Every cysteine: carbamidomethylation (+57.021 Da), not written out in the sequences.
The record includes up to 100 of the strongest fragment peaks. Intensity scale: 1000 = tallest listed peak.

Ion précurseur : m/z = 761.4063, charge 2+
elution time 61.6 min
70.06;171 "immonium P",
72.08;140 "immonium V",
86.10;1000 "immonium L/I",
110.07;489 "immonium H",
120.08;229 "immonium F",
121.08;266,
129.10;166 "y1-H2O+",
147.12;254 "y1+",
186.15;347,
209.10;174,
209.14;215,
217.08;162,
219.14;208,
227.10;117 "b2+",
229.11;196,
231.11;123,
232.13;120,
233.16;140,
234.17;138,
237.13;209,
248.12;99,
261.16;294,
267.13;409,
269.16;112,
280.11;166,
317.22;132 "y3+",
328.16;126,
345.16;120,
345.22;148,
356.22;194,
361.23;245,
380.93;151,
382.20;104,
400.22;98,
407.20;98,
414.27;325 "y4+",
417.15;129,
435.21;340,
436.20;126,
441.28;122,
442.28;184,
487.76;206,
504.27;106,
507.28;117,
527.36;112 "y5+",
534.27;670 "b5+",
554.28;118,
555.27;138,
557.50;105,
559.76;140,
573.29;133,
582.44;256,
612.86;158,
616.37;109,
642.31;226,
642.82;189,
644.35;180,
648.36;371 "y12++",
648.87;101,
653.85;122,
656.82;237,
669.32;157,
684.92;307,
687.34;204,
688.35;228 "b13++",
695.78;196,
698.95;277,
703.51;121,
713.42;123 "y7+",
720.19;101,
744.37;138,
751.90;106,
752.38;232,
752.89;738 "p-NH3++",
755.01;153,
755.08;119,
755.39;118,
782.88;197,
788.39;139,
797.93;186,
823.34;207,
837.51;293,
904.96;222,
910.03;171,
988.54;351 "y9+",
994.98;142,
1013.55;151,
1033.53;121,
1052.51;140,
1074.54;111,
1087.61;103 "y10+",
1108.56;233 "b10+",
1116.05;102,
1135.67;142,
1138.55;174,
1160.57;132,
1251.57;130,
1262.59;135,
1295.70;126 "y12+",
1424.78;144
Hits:
#1 PEAHVFQADLPGLK | 99%
PTMs: none | Molecular formula: C70H108N18O20 | Error: -0.4 ppm | Explained intensity: 31% | Neutral mass: 1520.798 Da

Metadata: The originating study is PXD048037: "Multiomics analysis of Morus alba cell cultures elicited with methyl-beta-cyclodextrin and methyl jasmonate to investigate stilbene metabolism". The sample comes from Morus alba. The enzyme used for digestion was trypsin. The instrument in this experiment was 6550 iFunnel Q-TOF LC/MS; ions were fragmented by CID.